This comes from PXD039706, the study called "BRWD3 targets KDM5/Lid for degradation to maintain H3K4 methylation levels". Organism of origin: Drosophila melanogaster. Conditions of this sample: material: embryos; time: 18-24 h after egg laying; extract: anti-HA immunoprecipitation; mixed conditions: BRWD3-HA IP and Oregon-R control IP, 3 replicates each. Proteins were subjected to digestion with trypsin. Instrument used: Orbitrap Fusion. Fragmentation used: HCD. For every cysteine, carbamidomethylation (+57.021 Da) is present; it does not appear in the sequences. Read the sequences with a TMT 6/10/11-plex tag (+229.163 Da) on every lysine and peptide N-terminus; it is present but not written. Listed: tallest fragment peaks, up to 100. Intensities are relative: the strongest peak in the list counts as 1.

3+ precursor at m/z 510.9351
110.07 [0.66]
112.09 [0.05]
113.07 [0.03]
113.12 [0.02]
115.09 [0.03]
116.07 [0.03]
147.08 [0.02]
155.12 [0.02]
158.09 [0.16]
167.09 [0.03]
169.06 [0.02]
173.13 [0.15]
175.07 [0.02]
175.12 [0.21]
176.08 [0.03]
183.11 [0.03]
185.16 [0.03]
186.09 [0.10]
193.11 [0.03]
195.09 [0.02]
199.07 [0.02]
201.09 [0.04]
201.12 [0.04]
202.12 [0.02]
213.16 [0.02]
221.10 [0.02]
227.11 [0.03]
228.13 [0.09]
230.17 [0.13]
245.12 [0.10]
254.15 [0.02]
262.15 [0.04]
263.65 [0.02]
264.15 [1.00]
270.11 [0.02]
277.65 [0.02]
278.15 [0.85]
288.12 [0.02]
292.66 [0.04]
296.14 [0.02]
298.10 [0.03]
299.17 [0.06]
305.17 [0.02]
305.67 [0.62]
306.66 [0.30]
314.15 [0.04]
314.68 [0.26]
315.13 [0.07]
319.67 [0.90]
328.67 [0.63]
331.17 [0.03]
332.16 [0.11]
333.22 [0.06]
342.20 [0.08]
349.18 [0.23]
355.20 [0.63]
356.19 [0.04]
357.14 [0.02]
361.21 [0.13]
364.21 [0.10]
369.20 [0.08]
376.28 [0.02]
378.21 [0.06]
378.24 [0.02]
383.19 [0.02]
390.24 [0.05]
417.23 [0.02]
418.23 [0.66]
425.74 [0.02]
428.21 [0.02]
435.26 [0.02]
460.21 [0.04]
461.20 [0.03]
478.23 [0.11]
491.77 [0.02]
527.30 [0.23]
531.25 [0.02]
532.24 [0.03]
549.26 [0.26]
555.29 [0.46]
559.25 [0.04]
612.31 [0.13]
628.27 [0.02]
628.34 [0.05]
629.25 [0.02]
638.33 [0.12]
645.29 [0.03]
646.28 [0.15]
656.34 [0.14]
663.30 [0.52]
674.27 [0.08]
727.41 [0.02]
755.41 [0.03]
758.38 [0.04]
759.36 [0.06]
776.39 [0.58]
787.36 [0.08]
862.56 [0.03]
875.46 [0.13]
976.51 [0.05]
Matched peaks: {"y1": 175.12, "y2": 262.15, "y3": 349.18, "y4": 478.23, "y5": 549.26, "y6": 663.30, "y6²⁺": 332.16, "y7": 776.39, "y8": 875.46, "y9": 976.51, "b1": 361.21, "b2": 418.23, "b3": 555.29, "b3²⁺": 278.15, "b4": 656.34, "b4²⁺": 328.67, "b5": 755.41, "b5²⁺": 378.21, "b7²⁺": 491.77, "y1-NH3": 158.09, "y2-NH3": 245.12, "y3-H2O": 331.17, "y4-H2O": 460.21, "y4-NH3": 461.20, "y5-H2O": 531.25, "y5-NH3": 532.24, "y6-H2O": 645.29, "y6-NH3": 646.28, "y7-H2O": 758.38, "y7-NH3": 759.36, "b4-H2O": 638.33, "b4-H2O²⁺": 319.67, "b5-H2O²⁺": 369.20, "b6-H2O²⁺": 425.74, "a1": 333.22, "a2": 390.24, "a4": 628.34, "a5": 727.41, "int. SS-CO": 147.08, "int. GH-CO": 167.09, "int. TV-CO": 173.13, "int. SS": 175.07, "int. TV-H2O": 183.11, "int. VL-CO": 185.16, "int. NA": 186.09, "int. GH": 195.09, "int. AE": 201.09, "int. TV": 201.12, "int. VL": 213.16, "int. LN": 228.13, "int. AES-H2O": 270.11, "int. AES": 288.12, "int. GHT": 296.14, "int. LNA": 299.17, "int. NAE": 315.13, "int. LNAE": 428.21, "imm. H": 110.07, "imm. R-NH3": 112.09, "tag ion": 230.17}
Candidate: MGHTVLNAESSR - 99%
Modifications: only the fixed ones
Molecular formula: C60[13C]4H108N19[15N]O21S
Protein match: Kinesin-like protein (pav, Q8SXT9)
Species: Drosophila melanogaster
Neutral mass: 1529.783 Da